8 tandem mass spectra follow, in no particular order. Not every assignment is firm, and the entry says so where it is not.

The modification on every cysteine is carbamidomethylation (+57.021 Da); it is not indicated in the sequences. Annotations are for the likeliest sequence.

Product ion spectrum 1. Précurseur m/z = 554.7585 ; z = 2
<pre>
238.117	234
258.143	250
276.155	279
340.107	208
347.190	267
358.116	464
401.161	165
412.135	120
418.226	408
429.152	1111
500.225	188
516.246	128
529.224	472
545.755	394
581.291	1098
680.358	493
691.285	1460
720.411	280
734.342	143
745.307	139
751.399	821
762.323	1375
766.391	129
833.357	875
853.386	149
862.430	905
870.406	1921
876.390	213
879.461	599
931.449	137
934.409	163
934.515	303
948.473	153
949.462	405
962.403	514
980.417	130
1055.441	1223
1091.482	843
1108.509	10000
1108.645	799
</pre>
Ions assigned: 276.155: y(2) +EK | 347.190: y(3) +A | 418.226: y(4) +A | 581.291: y(5) +Y | 680.358: y(6) +V | 751.399: y(7) +A | 879.461: y(8) +Q | 948.473: y(9) +S[-18.0106] | 358.116: b(3) +CS[-18.0106]Q | 429.152: b(4) +A | 691.285: b(6) +VY | 762.323: b(7) +A | 833.357: b(8) +A | 962.403: b(9) +E | 258.143: y(2)-H2O | 862.430: y(8)-NH3 | 931.449: y(9)-NH3 | 340.107: b(3)-H2O | 401.161: a(4) | 934.409: a(9) | 545.755: p-H2O++ | 1108.509: p
Candidate: CS[-18.0106]QAVYAAEK
Confidence: very likely, 90%
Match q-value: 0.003 | Source protein: Cysteine and glycine-rich protein 1 (Csrp1, P97315) | Protein positions: 122-131 | Measured neutral mass: 1107.502 Da | Residues whose order the peaks leave open: none

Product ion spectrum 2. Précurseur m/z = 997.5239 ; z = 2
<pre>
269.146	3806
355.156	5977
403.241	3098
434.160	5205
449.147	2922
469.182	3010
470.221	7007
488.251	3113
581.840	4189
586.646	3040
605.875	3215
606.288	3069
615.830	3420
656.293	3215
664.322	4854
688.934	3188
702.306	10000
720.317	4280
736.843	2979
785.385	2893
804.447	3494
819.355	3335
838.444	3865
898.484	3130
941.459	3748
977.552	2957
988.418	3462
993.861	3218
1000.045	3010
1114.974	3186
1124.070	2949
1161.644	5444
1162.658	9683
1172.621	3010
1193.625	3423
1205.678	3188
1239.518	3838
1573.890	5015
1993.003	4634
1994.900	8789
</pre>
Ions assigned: 804.447: y(8) | 1161.644: y(11) +PFL | 269.146: b(2) +[+26.0157]-EL | 470.221: b(4) +NS | 720.317: b(6) +YS | 702.306: b(6)-H2O
Candidate: [+26.0157]-ELNSYSIPFLGSDISVVK
Confidence: toss-up, 40%
Measured neutral mass: 1993.033 Da

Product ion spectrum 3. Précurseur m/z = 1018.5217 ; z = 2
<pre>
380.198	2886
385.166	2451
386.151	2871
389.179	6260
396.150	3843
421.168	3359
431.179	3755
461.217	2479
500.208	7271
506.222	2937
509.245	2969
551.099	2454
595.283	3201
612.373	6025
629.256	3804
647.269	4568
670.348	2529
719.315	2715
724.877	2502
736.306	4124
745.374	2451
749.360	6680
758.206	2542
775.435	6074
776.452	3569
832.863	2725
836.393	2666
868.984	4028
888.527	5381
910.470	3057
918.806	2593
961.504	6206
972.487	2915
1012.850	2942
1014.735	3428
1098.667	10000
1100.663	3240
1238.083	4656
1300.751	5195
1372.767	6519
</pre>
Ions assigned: 612.373: y(6) | 775.435: y(7) +Y | 888.527: y(8) +L | 1098.667: y(10) +PI | 1300.751: y(12) +SD | 431.179: b(4) | 736.306: b(7) +SFA | 500.208: b(5)-H2O | 647.269: b(6)-H2O | 421.168: internal FASD
Candidate: EATESFASDPILYRPVAVA
Confidence: likely, 75%
Measured neutral mass: 2035.029 Da

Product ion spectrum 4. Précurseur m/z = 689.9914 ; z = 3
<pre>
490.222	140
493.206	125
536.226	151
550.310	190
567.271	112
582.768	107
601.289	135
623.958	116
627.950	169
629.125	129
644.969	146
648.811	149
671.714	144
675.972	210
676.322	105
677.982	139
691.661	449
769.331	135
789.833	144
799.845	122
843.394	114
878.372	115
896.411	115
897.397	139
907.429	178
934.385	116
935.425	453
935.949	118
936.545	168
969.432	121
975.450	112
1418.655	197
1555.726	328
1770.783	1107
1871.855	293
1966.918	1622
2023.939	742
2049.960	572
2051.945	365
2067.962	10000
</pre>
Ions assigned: 907.429: y(8) | 648.811: y(11)++ +TKC | 1770.783: y(15) | 935.425: y(16)++ +V | 623.958: y(16)+++ | 1966.918: y(17) +P | 536.226: b(5) | 975.450: y(17)-NH3++ | 2067.962: p
Candidate: TPVSEHVTKCCSGSLVER + a sodium ion in place of a proton (+21.982 Da) (site open)
Confidence: toss-up, 40%
Measured neutral mass: 2066.952 Da

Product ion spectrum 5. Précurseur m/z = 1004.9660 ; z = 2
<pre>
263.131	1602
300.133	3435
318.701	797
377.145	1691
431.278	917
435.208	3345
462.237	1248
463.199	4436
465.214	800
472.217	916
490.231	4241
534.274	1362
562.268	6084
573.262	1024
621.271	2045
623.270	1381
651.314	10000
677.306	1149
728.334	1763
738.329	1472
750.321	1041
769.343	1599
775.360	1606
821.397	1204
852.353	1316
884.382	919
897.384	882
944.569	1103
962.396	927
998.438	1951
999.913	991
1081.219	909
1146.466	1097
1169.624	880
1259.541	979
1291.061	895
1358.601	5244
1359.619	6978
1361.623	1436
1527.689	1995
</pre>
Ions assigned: 651.314: y(6) | 377.145: b(3) +M[+15.9949]TQ | 490.231: b(4) +I | 621.271: b(5) +M | 897.384: b(7) +FE | 998.438: b(8) +T | 1259.541: b(10) +FN | 1358.601: b(11) +V | 465.214: y(4)-H2O | 472.217: b(4)-H2O | 750.321: b(6)-H2O | 462.237: a(4) | 463.199: internal PAMY | 562.268: internal PAMYV
Candidate: M[+15.9949]TQIMFETFNVPAMYVA
Confidence: very likely, 90%
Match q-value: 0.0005 | Measured neutral mass: 2007.917 Da | Peptide ends: one end was not made by the enzyme | Residues whose order the peaks leave open: M1-Q3, F6-E7, F9-N10, P12-A17

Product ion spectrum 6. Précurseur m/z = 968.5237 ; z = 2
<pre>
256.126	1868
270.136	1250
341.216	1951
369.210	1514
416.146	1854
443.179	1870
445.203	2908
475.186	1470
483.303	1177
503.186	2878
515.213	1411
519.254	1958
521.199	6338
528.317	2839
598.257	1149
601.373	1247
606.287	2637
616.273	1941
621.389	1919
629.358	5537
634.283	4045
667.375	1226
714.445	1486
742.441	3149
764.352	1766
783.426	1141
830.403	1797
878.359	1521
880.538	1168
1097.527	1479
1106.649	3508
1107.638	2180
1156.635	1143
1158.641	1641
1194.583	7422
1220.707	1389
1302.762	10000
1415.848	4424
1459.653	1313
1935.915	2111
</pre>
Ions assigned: 783.426: y(7) | 1106.649: y(10) +PLL | 1302.762: y(12) +PV | 1415.848: y(13) +L | 521.199: b(6) | 634.283: b(7) +L | 830.403: b(9) +PV | 503.186: b(6)-H2O | 616.273: b(7)-H2O | 606.287: a(7)
Candidate: SSASGMLPVPLLTIYSATK
Confidence: toss-up, 60%
Measured neutral mass: 1935.033 Da

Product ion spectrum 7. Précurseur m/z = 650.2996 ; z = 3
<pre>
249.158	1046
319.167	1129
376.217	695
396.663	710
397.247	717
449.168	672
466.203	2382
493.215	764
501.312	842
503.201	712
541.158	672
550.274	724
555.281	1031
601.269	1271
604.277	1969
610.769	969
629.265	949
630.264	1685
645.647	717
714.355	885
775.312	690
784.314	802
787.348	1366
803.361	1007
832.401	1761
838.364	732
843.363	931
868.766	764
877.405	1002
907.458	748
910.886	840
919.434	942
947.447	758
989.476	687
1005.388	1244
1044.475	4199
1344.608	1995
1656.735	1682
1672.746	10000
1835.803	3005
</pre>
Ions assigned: 501.312: y(4) | 832.401: y(7) +GNC | 947.447: y(8) +N[+0.9840] | 1044.475: y(9) +P | 604.277: y(10)++ +Y | 1344.608: y(11) +H | 787.348: y(13)++ +ND | 1672.746: y(14) +V | 1835.803: y(15) +Y | 376.217: b(3) +LYV | 493.215: b(8)-NH3++ | 249.158: a(2) | 466.203: internal VNDH
Candidate: LYVNDHYPN[+0.9840]GNCNVLR
Confidence: near certain, 98%
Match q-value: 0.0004 | Source protein: F-actin-capping protein subunit alpha-3 (Capza3, P70190) | Protein positions: 127-142 | Measured neutral mass: 1947.877 Da | Residues whose order the peaks leave open: N4-D5, G10-C12, N13-R16

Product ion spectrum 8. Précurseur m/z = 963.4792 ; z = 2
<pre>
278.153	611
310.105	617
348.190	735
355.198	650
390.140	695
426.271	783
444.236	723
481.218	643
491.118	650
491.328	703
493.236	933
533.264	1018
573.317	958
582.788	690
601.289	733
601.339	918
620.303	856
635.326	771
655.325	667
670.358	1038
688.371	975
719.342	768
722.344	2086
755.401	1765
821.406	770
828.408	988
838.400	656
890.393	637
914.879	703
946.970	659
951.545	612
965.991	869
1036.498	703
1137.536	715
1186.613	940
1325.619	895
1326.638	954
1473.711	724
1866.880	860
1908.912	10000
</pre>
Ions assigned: 722.344: y(8) | 821.406: y(9) +V | 1036.498: y(11) +NT | 1137.536: y(12) +T | 1325.619: y(14) +ST | 601.339: b(6) | 688.371: b(7) +S | 828.408: y(17)-NH3++ | 670.358: b(7)-H2O | 1186.613: b(12)-H2O | 348.190: internal SLF
Candidate: GPVSLFSTTNTVGSSGTTGR
Confidence: very likely, 90%
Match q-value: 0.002 | Source protein: Protein MENT (Ment, Q569E4) | Protein positions: 128-147 | Measured neutral mass: 1924.944 Da | Peptide ends: one end was not made by the enzyme | Residues whose order the peaks leave open: G1-F6, N10-T11, G13-R20

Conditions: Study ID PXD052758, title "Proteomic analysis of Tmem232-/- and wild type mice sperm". Origin (species): Mus musculus. Sperm lysed in 8 M urea with protease inhibitors, sonicated, BCA-quantified, trypsin-digested, TMT-labelled; UPLC coupled to timsTOF Pro; MaxQuant search against UniProt mouse. The protease here was trypsin. What were the spectra measured on? timsTOF Pro. Fragments with a clear isotope pattern were recalculated as singly charged ions.